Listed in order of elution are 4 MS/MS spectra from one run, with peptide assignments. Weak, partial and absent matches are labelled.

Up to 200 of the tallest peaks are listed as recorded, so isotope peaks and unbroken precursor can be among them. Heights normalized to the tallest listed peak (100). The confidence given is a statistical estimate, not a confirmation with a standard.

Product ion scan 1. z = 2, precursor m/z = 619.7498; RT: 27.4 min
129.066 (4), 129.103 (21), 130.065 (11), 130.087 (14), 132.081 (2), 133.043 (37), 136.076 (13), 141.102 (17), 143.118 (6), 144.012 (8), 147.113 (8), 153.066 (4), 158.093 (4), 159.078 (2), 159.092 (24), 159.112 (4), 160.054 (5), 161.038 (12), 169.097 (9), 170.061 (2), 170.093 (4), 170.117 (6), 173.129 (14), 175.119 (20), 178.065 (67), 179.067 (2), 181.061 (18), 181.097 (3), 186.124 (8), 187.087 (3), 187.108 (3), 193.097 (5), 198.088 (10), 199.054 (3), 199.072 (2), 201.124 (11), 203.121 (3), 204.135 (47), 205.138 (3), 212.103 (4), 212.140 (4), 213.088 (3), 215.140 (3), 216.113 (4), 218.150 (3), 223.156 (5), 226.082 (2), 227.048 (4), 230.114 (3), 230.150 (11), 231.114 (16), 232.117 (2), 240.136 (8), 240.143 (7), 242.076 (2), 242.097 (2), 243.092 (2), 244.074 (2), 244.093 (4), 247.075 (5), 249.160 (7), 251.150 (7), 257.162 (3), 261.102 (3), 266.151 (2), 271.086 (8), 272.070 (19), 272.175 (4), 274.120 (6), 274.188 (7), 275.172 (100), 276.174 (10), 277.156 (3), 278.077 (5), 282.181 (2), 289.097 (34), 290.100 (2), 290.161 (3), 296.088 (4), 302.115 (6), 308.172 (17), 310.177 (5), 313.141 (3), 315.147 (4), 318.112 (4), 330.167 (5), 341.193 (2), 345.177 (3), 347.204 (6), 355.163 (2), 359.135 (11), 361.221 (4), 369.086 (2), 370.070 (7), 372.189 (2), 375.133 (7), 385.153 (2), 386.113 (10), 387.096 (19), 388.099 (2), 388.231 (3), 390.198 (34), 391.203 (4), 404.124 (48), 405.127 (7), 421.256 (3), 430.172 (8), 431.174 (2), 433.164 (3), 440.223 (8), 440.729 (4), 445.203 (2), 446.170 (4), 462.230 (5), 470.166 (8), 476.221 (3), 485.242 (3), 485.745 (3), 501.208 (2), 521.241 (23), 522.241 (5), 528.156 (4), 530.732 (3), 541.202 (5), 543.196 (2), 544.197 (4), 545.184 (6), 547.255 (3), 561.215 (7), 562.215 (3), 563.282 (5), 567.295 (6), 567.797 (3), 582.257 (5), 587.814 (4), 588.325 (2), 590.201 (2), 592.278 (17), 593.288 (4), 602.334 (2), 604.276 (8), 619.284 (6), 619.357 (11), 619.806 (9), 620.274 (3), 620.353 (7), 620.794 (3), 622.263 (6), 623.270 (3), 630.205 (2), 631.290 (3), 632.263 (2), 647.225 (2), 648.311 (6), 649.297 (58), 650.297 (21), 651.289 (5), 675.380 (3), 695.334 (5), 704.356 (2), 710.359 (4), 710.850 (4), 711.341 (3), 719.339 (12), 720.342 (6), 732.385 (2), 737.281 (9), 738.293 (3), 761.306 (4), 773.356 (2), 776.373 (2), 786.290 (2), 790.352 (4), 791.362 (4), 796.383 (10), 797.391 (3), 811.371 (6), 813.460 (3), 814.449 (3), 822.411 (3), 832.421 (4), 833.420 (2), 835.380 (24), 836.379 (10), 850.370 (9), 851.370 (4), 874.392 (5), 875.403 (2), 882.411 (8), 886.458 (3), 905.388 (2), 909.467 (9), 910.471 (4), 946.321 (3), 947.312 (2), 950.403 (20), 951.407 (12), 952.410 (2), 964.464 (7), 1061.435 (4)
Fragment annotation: 129.103 y1-H2O, 130.087 y1-NH3, 133.043 a1, 147.113 y1, 159.092 W immonium, 201.124 y2-NH3, 218.150 y2, 261.102 a2, 271.086 b2-H2O, 272.070 b2-NH3, 289.097 b2, 290.100 b2 13C, 315.147 internal WGA, 359.135 internal DWG, 372.189 y3-H2O, 375.133 internal AMD[Carbamidomethyl], 386.113 b3-H2O, 387.096 b3-NH3, 388.099 b3-NH3 13C, 390.198 y3, 391.203 y3 13C, 404.124 b3, 405.127 b3 13C, 430.172 internal QDW, 431.174 internal QDW 13C, 446.170 internal AMD[Carbamidomethyl]A, 521.241 y4, 522.241 y4 13C, 530.732 y9-H2O 2+, 590.201 b4, 592.278 y5, 631.290 y6-H2O, 647.225 b5, 649.297 y6, 650.297 y6 13C, 835.380 y7, 836.379 y7 13C, 950.403 y8, 951.407 y8 13C, 952.410 y8 13C2, 1061.435 y9-NH3
Leading candidate: C[Carbamidomethyl]QDWGAMD[Carbamidomethyl]AK - 0.30; C[Carbamidomethyl]QDWGAMDAK[Carbamidomethyl] - 0.20; other - 0.50
These differ only in where the modification sits.
Measured neutral mass: 1237.485 Da

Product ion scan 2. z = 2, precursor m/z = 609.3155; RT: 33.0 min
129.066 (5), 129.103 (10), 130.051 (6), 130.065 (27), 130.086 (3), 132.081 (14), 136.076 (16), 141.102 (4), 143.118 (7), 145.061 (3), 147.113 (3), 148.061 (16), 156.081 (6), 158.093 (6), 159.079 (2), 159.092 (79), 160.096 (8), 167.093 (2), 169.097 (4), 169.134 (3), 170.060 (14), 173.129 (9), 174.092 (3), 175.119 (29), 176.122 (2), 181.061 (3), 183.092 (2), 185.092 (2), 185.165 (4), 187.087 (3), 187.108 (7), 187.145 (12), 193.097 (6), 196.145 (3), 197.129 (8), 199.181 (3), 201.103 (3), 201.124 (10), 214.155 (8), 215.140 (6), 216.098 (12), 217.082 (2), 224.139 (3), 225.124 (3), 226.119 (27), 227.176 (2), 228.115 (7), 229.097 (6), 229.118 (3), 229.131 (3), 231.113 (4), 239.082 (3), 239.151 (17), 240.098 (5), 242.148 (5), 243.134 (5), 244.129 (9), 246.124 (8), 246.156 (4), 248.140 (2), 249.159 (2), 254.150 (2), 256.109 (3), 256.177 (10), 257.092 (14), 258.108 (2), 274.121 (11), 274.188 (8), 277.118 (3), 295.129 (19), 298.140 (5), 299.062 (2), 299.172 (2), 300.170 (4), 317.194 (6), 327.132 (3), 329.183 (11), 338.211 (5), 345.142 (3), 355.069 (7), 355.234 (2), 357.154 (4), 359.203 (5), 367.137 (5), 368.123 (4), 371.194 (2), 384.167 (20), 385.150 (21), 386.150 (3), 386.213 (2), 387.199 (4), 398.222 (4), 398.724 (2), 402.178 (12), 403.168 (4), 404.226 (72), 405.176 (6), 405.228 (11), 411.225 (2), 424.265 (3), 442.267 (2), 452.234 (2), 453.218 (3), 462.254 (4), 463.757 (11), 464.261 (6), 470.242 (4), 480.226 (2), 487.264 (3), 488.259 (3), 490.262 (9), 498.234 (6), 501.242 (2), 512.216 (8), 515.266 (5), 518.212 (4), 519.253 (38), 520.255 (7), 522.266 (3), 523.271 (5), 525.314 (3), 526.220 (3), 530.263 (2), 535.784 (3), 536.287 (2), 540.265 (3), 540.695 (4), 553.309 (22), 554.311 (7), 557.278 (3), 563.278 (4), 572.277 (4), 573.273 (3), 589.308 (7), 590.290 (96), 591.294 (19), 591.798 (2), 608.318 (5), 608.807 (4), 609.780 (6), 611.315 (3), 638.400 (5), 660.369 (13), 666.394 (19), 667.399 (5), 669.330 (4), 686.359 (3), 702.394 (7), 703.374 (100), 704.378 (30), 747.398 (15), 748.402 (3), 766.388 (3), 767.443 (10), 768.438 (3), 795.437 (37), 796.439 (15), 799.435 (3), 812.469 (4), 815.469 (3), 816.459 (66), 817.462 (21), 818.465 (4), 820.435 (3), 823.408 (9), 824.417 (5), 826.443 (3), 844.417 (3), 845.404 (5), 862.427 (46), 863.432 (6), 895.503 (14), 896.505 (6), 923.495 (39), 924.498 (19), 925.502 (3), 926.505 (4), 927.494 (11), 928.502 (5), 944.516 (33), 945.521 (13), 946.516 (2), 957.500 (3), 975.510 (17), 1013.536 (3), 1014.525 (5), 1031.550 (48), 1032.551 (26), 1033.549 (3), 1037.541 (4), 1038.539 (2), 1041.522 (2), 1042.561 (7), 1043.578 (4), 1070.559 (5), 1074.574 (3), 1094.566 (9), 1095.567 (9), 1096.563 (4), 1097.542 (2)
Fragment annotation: 158.093 y1-NH3, 159.092 W immonium, 160.096 W immonium 13C, 175.119 y1, 176.122 y1 13C, 199.181 internal LL-CO, 214.155 internal QL-CO, 216.098 internal SQ, 227.176 internal LL, 229.131 y2-NH3, 242.148 internal QL, 246.124 a2, 246.156 y2, 256.109 b2-H2O, 274.121 b2, 300.170 y3-NH3, 317.194 y3, 329.183 internal SQL, 345.142 internal AN[Deamidated]SA, 355.234 internal QLL, 384.167 b3-H2O, 385.150 b3-NH3, 386.150 b3-NH3 13C, 386.213 y4-H2O, 387.199 y4-NH3, 402.178 b3, 404.226 y4, 405.228 y4 13C, 442.267 internal SQLL, 463.757 y9-H2O 2+, 464.261 y9-H2O 2+ 13C, 487.264 a4, 498.234 b4-NH3, 501.242 y5-H2O, 515.266 b4, 519.253 y5, 520.255 y5 13C, 572.277 y6-H2O, 590.290 y6, 591.294 y6 13C, 611.315 b5-NH3, 703.374 y7, 704.378 y7 13C, 799.435 y8-NH3, 816.459 y8, 817.462 y8 13C, 818.465 y8 13C2, 926.505 y9-H2O, 927.494 y9-NH3, 928.502 y9-NH3 13C, 944.516 y9, 945.521 y9 13C, 946.516 y9 13C2, 1013.536 y10-H2O, 1014.525 y10-NH3, 1031.550 y10, 1032.551 y10 13C, 1033.549 y10 13C2
Leading candidate: WSQLLAN[Deamidated]SAAR - 0.99
Elemental formula: C53H84N16O17
Theoretical neutral mass: 1216.6200 Da
Precursor error: -2.9 ppm
Share of listed intensity explained: 49%
Source protein: Spectrin alpha chain, non-erythrocytic 1 (SPTAN1, Q13813)
Organism: Homo sapiens
Measured neutral mass: 1216.616 Da

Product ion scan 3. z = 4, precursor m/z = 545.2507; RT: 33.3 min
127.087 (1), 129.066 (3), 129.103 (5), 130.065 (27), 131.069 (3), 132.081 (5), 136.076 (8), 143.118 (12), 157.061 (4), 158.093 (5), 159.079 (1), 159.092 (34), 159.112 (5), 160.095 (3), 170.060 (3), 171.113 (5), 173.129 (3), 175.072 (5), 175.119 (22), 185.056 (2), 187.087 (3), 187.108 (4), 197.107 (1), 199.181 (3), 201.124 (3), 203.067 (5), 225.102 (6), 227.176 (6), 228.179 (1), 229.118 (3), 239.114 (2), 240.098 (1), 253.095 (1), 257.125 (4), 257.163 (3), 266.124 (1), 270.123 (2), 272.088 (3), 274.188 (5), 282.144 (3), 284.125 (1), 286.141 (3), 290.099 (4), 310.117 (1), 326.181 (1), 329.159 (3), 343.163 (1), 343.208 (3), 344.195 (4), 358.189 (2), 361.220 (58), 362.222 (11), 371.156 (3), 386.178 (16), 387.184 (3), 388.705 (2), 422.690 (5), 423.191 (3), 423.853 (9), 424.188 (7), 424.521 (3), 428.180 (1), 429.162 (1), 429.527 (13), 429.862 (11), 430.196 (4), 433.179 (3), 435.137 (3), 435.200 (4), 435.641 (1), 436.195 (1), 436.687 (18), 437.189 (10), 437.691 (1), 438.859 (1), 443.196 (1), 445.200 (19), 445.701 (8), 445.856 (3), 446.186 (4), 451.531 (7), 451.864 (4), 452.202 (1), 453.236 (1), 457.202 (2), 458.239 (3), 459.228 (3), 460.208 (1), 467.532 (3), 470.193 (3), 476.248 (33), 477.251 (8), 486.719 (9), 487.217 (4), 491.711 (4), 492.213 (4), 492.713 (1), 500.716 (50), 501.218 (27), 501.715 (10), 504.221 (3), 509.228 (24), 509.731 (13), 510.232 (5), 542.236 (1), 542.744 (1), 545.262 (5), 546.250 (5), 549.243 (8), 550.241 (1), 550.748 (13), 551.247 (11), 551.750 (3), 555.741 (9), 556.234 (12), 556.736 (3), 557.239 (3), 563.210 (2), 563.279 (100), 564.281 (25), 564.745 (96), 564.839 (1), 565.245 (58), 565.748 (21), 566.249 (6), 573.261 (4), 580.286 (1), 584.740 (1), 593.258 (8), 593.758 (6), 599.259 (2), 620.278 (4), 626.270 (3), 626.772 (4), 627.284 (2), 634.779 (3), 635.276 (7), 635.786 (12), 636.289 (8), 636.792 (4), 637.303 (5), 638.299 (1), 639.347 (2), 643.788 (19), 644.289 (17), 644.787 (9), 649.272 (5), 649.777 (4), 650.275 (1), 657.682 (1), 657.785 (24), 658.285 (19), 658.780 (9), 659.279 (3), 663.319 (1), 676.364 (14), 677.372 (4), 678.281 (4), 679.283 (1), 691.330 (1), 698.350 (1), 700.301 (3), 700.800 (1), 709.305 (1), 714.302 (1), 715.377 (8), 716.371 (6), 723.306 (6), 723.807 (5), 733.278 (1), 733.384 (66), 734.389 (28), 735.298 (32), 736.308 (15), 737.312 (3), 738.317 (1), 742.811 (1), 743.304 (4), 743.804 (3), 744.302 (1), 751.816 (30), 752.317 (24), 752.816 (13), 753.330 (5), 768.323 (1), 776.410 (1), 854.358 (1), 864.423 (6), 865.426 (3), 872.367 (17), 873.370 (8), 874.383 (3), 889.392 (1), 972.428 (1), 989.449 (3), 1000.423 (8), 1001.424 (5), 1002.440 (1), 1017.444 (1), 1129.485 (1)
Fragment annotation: 136.076 Y immonium, 143.118 internal GL-CO, 158.093 y1-NH3, 159.092 W immonium, 159.112 internal SV-CO, 160.095 W immonium 13C, 171.113 internal GL, 173.129 internal LS-CO, 175.072 internal SD-CO, 175.119 y1, 185.056 internal SD-H2O, 187.108 internal SV, 201.124 internal LS, 203.067 internal SD, 253.095 internal DH, 257.125 internal QQ, 257.163 y2-NH3, 266.124 internal HQ, 272.088 internal SDS-H2O, 274.188 y2, 282.144 y5 2+, 290.099 internal SDS, 343.208 y3-H2O, 344.195 y3-NH3, 361.220 y3, 362.222 y3 13C, 386.178 b3, 387.184 b3 13C, 436.687 b7 2+, 437.189 b7 2+ 13C, 437.691 b7 2+ 13C2, 438.859 b10 3+, 446.186 internal QWM, 458.239 y4-H2O, 476.248 y4, 477.251 y4 13C, 491.711 b8-H2O 2+, 492.213 b8-H2O 2+ 13C, 492.713 b8-H2O 2+ 13C2, 500.716 b8 2+, 501.218 b8 2+ 13C, 501.715 b8 2+ 13C2, 549.243 b4, 550.241 b4 13C, 555.741 b9-H2O 2+, 556.234 b9-NH3 2+, 556.736 b9-NH3 2+ 13C, 557.239 b9-NH3 2+ 13C2, 563.279 y5, 564.281 y5 13C, 564.745 b9 2+, 565.245 b9 2+ 13C, 565.748 b9 2+ 13C2, 566.249 b9 2+ 13C3, 620.278 b5, 649.272 b10-NH3 2+, 649.777 b10-NH3 2+ 13C, 650.275 b10-NH3 2+ 13C2, 657.785 b10 2+, 658.285 b10 2+ 13C, 676.364 y6, 677.372 y6 13C, 714.302 b11-H2O 2+, 715.377 y7-H2O, 723.306 b11 2+, 723.807 b11 2+ 13C, 733.384 y7, 734.389 y7 13C, 742.811 b12-H2O 2+, 743.304 b12-NH3 2+, 743.804 b12-NH3 2+ 13C, 744.302 b12-NH3 2+ 13C2, 751.816 b12 2+, 752.317 b12 2+ 13C, 752.816 b12 2+ 13C2, 854.358 b7-H2O, 864.423 y8, 865.426 y8 13C, 872.367 b7, 873.370 b7 13C, 972.428 a8, 1000.423 b8, 1001.424 b8 13C
Leading candidate: [Carbamidomethyl]-RGDYADHQQWMGLSDSVR - 0.70; other - 0.30
Measured neutral mass: 2176.974 Da

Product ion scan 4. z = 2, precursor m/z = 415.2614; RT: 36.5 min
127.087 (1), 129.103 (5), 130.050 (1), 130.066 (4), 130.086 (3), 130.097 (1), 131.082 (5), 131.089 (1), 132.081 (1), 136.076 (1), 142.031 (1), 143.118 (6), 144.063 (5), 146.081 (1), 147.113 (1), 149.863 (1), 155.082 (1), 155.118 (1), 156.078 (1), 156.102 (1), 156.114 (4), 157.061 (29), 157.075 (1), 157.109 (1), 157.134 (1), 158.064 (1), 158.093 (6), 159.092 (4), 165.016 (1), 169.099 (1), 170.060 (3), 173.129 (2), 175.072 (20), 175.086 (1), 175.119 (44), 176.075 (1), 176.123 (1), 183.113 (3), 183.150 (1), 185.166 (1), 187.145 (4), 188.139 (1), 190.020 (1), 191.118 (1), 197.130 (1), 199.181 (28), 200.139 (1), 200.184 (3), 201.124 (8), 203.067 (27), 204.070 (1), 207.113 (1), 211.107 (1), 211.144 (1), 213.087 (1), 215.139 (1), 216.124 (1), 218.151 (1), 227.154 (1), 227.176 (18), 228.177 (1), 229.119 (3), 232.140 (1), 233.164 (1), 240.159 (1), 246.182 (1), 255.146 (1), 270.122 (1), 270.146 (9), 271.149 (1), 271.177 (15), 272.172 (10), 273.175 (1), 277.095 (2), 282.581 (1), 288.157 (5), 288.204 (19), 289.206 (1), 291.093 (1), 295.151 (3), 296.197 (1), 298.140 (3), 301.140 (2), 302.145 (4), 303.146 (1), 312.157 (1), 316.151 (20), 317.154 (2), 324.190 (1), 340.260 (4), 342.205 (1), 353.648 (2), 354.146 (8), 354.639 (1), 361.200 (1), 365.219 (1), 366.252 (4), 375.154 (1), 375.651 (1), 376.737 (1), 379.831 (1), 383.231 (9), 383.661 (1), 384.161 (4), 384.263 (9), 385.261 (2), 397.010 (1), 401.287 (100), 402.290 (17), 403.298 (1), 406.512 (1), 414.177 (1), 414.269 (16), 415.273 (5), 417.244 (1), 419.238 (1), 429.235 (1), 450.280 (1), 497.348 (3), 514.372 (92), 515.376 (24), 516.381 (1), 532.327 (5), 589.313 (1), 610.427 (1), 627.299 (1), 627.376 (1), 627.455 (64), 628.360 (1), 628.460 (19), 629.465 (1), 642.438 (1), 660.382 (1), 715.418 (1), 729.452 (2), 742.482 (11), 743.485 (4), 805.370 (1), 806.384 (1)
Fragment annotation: 157.109 y1-H2O, 158.093 y1-NH3, 175.072 a2, 175.119 y1, 176.075 a2 13C, 176.123 y1 13C, 199.181 internal LI-CO, 200.184 internal LI-CO 13C, 201.124 internal DL-CO, 203.067 b2, 204.070 b2 13C, 227.176 internal LI, 228.177 internal LI 13C, 229.119 internal DL, 271.177 y2-NH3, 288.157 a3, 288.204 y2, 289.206 y2 13C, 298.140 b3-H2O, 316.151 b3, 317.154 b3 13C, 340.260 internal LIL, 342.205 internal DLI, 384.263 y3-NH3, 401.287 y3, 402.290 y3 13C, 429.235 b4, 497.348 y4-NH3, 514.372 y4, 515.376 y4 13C, 516.381 y4 13C2, 610.427 y5-NH3, 627.455 y5, 628.460 y5 13C, 629.465 y5 13C2, 742.482 y6, 743.485 y6 13C
Leading candidate: SDLILIR - 0.99
Elemental formula: C37H68N10O11
Theoretical neutral mass: 828.5069 Da
Precursor error: +1.6 ppm
Share of listed intensity explained: 72%
Measured neutral mass: 828.508 Da
Termini: one end was not made by the enzyme

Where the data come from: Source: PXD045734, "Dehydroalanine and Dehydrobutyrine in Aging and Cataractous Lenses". The material is from Homo sapiens. The sample was digested using trypsin. Which instrument and fragmentation? Q Exactive and HCD.